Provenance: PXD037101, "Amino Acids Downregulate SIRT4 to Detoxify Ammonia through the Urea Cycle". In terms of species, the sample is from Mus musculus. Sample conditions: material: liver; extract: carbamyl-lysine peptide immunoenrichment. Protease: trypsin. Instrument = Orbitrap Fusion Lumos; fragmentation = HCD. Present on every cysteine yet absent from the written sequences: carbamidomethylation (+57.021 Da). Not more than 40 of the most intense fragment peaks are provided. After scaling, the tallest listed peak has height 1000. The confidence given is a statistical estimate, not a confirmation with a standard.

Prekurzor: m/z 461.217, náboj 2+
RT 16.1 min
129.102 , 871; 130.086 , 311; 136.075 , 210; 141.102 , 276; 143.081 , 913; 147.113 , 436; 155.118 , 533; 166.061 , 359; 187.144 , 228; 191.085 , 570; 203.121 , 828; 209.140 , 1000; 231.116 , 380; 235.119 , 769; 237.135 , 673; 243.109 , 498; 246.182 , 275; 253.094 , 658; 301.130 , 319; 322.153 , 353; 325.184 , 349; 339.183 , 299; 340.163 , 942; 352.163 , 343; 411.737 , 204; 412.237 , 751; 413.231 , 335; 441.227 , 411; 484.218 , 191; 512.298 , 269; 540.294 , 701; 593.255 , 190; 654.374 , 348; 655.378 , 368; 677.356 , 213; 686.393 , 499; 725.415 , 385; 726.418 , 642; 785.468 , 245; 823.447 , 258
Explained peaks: none made
Sequence: unassigned
Observed mass: 920.419 Da